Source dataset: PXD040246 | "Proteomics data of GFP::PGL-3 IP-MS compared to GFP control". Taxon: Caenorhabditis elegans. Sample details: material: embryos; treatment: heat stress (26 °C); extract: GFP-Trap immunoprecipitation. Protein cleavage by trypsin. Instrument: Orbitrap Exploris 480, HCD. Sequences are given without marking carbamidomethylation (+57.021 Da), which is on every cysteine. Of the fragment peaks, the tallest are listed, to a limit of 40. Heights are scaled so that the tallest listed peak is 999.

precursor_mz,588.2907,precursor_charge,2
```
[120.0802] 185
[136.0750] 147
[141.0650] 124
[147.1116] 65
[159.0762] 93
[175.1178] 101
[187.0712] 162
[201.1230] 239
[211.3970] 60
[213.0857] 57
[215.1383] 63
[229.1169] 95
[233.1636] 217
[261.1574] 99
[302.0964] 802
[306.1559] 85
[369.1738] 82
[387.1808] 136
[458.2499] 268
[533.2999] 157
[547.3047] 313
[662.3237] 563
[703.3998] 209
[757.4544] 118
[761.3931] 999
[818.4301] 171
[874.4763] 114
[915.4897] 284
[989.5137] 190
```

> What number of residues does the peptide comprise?
A total of 10 residues.

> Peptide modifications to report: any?
None.

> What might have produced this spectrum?
* ADDIVDQLMR - very strong

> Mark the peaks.
159.0762  a2
175.1178  y1
187.0712  b2
201.1230  DI-CO internal
229.1169  DI internal
302.0964  b3
306.1559  y2
547.3047  y4
662.3237  y5
761.3931  y6
874.4763  y7
989.5137  y8

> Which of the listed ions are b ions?
b2 and b3.